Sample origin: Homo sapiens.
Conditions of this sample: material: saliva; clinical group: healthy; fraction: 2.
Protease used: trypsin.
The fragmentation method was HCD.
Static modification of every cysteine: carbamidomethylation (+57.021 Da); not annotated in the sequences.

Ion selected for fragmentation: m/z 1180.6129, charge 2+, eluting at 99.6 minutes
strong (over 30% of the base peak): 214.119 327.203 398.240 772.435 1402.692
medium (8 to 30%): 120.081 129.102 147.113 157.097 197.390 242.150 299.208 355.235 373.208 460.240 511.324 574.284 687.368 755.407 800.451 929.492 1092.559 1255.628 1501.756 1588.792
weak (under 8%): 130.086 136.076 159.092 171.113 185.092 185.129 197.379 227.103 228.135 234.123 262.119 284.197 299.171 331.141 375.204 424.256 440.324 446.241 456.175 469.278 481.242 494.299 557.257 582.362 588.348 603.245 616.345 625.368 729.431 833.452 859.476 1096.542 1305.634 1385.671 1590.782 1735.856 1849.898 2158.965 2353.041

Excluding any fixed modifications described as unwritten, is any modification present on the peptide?
Yes. What should be reported: carbamylation on the N-terminus.

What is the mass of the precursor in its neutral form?
Subtract 1.00728 from the m/z and multiply the result by 2: 2359.211 Da.

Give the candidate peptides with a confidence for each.
[Carbamyl]-LGLALNFSVFYYEILNSPEK [very high]

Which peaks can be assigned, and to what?
120.08 [immonium F], 129.10 [a1], 130.09 [y1-NH3], 136.08 [immonium Y], 147.11 [y1], 157.10 [b1], 171.11 [int. GL], 185.09 [int. SP], 185.13 [int. LA], 214.12 [b2], 227.10 [int. PE], 228.14 [int. LN], 234.12 [int. NF-CO], 242.15 [int. GLA], 262.12 [int. NF], 299.17 [int. ALN], 299.21 [a3], 327.20 [b3], 355.24 [int. GLAL], 373.21 [y3], 375.20 [int. LNF], 398.24 [b4], 446.24 [int. ALNF], 456.18 [int. YYE], 460.24 [y4], 481.24 [int. FSVF], 511.32 [b5], 557.26 [y5-NH3], 574.28 [y5], 603.25 [int. FYYE], 625.37 [b6], 687.37 [y6], 755.41 [b7-NH3], 772.44 [b7], 800.45 [y7], 859.48 [b8], 929.49 [y8], 1092.56 [y9], 1255.63 [y10], 1385.67 [y11-NH3], 1402.69 [y11], 1501.76 [y12], 1588.79 [y13], 1735.86 [y14], 1849.90 [y15]